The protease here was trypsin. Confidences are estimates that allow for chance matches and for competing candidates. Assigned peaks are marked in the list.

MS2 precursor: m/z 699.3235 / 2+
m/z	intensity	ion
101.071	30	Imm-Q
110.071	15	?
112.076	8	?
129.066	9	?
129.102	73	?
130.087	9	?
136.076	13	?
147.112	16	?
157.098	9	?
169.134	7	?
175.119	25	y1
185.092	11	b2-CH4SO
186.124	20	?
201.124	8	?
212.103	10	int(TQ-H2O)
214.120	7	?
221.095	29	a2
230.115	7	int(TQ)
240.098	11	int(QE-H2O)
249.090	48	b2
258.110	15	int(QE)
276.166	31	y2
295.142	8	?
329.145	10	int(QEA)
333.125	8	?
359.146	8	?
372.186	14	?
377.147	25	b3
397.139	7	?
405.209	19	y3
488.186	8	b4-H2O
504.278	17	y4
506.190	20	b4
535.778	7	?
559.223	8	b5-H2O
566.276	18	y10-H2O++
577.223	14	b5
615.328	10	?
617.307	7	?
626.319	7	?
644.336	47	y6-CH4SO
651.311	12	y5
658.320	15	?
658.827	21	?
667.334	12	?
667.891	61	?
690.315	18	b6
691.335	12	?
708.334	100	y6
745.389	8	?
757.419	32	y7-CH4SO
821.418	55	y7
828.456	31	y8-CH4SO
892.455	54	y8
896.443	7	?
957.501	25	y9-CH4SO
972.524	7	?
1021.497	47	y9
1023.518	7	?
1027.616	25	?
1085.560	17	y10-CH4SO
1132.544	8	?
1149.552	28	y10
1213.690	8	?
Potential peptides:
* M(ox)TQEALGM(ox)VETR: 99%
Calculated monoisotopic mass: 1396.6327 Da
Precursor mass error: -0.1 ppm
Share of listed intensity explained: 64%
Bonds covered: 10 of 11
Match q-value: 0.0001
Observed mass: 1396.632 Da
Order not shown by the fragments: M1-T2